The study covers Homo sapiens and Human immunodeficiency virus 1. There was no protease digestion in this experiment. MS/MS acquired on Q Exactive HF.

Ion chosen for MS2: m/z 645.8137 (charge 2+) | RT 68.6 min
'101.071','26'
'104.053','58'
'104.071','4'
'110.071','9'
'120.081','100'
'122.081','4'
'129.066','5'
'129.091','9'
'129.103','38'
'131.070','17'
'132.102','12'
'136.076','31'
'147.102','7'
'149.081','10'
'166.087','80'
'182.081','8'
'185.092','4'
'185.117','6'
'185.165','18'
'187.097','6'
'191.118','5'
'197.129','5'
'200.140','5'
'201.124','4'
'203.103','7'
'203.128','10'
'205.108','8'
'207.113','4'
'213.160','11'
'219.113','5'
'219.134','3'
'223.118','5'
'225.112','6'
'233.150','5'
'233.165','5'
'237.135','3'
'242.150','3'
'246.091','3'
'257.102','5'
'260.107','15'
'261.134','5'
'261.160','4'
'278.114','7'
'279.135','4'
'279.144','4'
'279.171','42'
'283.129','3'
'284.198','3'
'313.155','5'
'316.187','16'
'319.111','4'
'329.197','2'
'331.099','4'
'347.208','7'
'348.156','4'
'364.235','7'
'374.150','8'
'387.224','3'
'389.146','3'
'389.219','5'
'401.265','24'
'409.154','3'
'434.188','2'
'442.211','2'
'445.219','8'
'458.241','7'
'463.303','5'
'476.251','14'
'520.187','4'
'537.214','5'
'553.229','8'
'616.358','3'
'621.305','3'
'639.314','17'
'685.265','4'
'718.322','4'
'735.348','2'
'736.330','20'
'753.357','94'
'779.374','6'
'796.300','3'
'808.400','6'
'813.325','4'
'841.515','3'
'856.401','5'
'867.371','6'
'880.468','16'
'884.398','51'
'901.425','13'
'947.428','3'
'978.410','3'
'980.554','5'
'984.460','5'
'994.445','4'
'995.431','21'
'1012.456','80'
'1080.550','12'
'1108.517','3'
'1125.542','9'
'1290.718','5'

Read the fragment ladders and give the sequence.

The uncharged mass of the precursor at m/z 645.8137 (2+) is 1289.613 Da.

b-ion ladder, read starting at the N-terminus, from a single proton (1.007):
b2 200.140: +199.133 = possibly A + K (order not shown)
b3 347.208: +147.068 = F
b4 476.251: +129.043 = E
b5 639.314: +163.063 = Y
b6 753.357: +114.043 = N
b7 884.398: +131.041 = M
b8 1012.456: +128.058 = Q
b9 1125.542: +113.086 = L/I
End of the b ladder to MH+ - H2O: 147.07 = F

Combined: <199.133>FEYNMQLF. These steps give only the mass of each gap. Leu and Ile weigh the same, so both are written L.

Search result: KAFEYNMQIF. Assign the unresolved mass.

The gap of 199.133 is KA, calculated 199.132.
Peptide mass: 1289.611 Da (calculated).

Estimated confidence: 0.99
Fragment annotation:
imm Q 101.071
imm M 104.053
imm F 120.081
imm Y 136.076
y1 166.087
int AF-CO 191.118
b2 200.140
int AF 219.113
int QI 242.150
int NM 246.091
int MQ 260.107
y2-H2O 261.160
int YN 278.114
y2 279.171
b3-H2O 329.197
b3 347.208
int AFE 348.156
int NMQ 374.150
y3-H2O 389.219
int YNM 409.154
b7-NH3++ 434.188
b4-H2O 458.241
b4 476.251
int YNMQ 537.214
b5-H2O 621.305
b5 639.314
b6-H2O 735.348
b6-NH3 736.330
b6 753.357
a7 856.401
b7-NH3 867.371
b7 884.398
a8 984.460
b8-H2O 994.445
b8-NH3 995.431
b8 1012.456
b9-NH3 1108.517
b9 1125.542